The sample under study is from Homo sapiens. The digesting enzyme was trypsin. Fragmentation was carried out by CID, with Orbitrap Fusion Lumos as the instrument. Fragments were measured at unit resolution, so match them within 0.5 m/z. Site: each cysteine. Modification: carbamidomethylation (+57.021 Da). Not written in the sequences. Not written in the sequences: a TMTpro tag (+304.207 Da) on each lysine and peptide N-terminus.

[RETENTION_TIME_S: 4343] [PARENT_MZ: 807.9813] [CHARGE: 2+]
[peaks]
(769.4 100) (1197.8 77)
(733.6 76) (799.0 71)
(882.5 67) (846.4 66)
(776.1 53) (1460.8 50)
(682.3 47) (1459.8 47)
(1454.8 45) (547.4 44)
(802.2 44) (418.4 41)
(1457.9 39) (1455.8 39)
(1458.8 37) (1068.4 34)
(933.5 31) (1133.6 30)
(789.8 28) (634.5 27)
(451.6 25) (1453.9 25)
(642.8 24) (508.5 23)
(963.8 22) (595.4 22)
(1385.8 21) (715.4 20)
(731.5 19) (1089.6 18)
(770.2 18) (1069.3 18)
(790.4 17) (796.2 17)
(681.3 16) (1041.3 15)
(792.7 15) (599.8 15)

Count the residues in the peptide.
10 residues.

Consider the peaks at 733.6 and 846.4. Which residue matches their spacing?
Spacing 112.8 -> leucine or isoleucine (L/I), residue mass 113.1.

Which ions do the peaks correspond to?
451.6 y1+ +K; 508.5 y2+ +G; 595.4 y3+ +S; 682.3 y4+ +S; 769.4 y5+ +S; 882.5 y6+ +L; 1068.4 y8+ +SV; 1197.8 y9+ +E; 599.8 y9++; 418.4 b1+ +I; 547.4 b2+ +E; 634.5 b3+ +S; 733.6 b4+ +V; 846.4 b5+ +L; 933.5 b6+ +S; 715.4 b4-H2O+; 1089.6 b8-H2O+; 799.0 precursor-H2O++; 1069.3 y8+ isotope

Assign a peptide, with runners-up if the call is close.
* IESVLSSSGK (99%)